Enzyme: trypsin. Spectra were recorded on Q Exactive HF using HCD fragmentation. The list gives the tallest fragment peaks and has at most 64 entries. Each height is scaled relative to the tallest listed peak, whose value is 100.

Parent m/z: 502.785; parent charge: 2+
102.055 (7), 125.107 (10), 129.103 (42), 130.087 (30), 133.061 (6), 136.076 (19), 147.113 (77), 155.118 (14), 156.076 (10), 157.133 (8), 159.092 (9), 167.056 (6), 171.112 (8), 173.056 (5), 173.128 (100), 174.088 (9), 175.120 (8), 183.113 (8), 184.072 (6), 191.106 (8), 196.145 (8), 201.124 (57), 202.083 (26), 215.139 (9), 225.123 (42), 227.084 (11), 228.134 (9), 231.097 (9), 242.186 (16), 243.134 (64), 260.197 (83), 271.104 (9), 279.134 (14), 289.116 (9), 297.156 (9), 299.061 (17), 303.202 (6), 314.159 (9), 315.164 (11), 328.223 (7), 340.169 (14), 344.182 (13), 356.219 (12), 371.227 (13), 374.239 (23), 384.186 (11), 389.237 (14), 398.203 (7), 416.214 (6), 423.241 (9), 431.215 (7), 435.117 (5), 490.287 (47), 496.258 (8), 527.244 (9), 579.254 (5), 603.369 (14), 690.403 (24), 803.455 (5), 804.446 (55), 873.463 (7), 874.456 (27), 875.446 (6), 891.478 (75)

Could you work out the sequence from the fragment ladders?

The precursor, m/z 502.785 with charge state 2+, has neutral mass 1003.555 Da.

The y ions, taken from the C-terminus, build up from water plus a proton (19.018):
y1 147.113: +128.095 = K
y2 260.197: +113.084 = L/I
y3 389.237: +129.040 = E
y4 490.287: +101.050 = T
y5 603.369: +113.082 = L/I
y6 690.403: +87.034 = S
y7 804.446: +114.043 = N
y8 891.478: +87.032 = S
Step from the final y ion to the whole peptide (MH+): 113.08 = L/I

The b series is read from the N-terminus and starts from a proton (1.007):
b2 201.124: +200.117 = a gap that fits L/I + S, or T + V (order open)
b3 315.164: +114.040 = N

LSNSITELK, calculated mass 1003.555 Da, is the peptide that was matched. The ladders do not distinguish L from I.

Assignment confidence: 99%
Explained peaks:
173.128,a2
260.197,y2
147.113,y1
891.478,y8
243.134,EL internal
201.124,b2
804.446,y7
490.287,y4
129.103,y1-H2O
225.123,EL-H2O internal
130.087,y1-NH3
874.456,y8-NH3
202.083,SN internal
690.403,y6
242.186,y2-H2O
603.369,y5
389.237,y3
344.182,ITE internal
371.227,y3-H2O
315.164,b3
384.186,b4-H2O
231.097,TE internal
297.156,b3-H2O
271.104,SNS-H2O internal
174.088,SN-CO internal
289.116,SNS internal
215.139,IT internal
183.113,b2-H2O
431.215,SITE internal
873.463,y8-H2O
102.055,imm E
416.214,NSIT internal
184.072,SN-H2O internal